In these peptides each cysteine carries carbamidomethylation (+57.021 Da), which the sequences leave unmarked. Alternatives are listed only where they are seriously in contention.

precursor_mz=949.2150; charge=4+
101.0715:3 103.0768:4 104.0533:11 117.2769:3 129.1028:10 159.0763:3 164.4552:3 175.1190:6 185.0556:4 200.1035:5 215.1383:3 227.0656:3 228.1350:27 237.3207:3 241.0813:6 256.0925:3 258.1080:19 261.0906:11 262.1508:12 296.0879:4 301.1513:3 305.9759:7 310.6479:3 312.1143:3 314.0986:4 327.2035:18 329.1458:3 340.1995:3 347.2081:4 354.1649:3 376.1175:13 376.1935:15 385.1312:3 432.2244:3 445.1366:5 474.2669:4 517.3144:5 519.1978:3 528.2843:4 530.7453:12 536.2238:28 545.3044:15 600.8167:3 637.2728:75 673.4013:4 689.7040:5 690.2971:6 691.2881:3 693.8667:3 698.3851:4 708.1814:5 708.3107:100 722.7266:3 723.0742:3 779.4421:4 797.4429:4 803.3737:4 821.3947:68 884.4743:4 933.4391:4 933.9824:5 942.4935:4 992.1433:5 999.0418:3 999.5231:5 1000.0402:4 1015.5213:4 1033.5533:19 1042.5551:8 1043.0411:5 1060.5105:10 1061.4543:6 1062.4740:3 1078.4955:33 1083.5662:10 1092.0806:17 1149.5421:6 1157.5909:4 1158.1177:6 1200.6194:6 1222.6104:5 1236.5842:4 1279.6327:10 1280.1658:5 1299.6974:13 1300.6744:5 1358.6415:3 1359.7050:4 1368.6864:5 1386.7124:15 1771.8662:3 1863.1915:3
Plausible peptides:
* LNVFAKPEATEVSPNKGTLSVMEDSAQEIATCNSR	99%
PTMs: only the fixed ones; Formula: C159H261N45O58S2; Theoretical neutral mass: 3792.8299 Da; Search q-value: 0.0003; Observed mass: 3792.831 Da; Order not fixed by the main ion series: L1-N2, P7-E11, P14-T18, E23-D24, Q27-E28
Peak labels: y1 (175.12), y2 (262.15), y3 (376.19), y4 (536.22), y5 (637.27), y6 (708.31), y7 (821.39), y9 (1078.50), y10 (1149.54), y11 (1236.58), y22+++ (803.37), b2 (228.14), b3 (327.20), b4 (474.27), b5 (545.30), b6 (673.40), b11 (1200.62), b11++ (600.82), b12 (1299.70), b13 (1386.71), b13++ (693.87), b18++ (942.49), b19++ (999.04), b20++ (1042.56), b21++ (1092.08), b22++ (1157.59), b24++ (1279.63), y4-NH3 (519.20), y6-H2O (690.30), y6-NH3 (691.29), y9-NH3 (1061.45), y9-H2O++ (530.75), b5-NH3 (528.28), b18-NH3++ (933.98), b20-H2O++ (1033.55), b21-NH3++ (1083.57), a5 (517.31), internal-GT (159.08), internal-AQ (200.10), internal-TL (215.14), internal-QE (258.11), internal-ME (261.09), internal-AQE (329.15), internal-PNK (340.20), internal-FAK (347.21), internal-MED (376.12), internal-NVFA (432.22), immonium Q (101.07), immonium M (104.05)

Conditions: Sample species: Homo sapiens. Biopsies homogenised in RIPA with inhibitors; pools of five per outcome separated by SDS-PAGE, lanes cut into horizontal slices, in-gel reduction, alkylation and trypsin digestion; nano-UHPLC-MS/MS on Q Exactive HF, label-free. Sample details: run type: fraction series; material: kidney cortex biopsy, pooled; fraction: gel slice 09. The sample was digested using trypsin. Instrument = Q Exactive HF.